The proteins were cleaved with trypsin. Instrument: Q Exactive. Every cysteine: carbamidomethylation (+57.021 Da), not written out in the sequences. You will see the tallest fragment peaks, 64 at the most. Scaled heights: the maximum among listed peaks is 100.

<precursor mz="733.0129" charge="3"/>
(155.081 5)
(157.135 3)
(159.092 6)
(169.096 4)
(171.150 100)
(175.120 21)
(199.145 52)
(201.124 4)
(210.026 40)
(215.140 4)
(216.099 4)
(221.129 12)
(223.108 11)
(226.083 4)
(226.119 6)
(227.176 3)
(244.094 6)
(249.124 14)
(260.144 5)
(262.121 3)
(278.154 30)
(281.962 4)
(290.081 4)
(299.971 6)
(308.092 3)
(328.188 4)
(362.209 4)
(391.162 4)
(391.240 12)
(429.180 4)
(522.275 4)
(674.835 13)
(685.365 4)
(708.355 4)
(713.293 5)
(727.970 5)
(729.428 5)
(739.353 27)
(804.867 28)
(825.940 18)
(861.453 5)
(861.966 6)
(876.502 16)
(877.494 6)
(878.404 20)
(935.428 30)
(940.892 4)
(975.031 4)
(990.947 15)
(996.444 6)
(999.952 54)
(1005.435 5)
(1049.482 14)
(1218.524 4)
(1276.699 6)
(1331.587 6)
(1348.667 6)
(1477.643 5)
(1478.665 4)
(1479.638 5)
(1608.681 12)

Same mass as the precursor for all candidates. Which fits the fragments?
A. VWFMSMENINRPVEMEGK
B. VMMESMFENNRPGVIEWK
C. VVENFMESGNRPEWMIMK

Answer: C, VVENFMESGNRPEWMIMK.

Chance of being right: 99%
Annotation: 171.150 is a2, 999.952 is y16++, 199.145 is b2, 935.428 is y15++, 278.154 is y2, 804.867 is y13++, 739.353 is y12++, 878.404 is y14++, 990.947 is y16-H2O++, 1049.482 is y17++, 674.835 is y11++, 391.240 is y3, 1348.667 is y11, 244.094 is internal-EN, 159.092 is imm W, 260.144 is y2-H2O, 522.275 is y4, 226.083 is internal-EN-H2O, 216.099 is internal-EN-CO, 708.355 is y5, 391.162 is internal-ENF, 328.188 is b3, 262.121 is internal-NF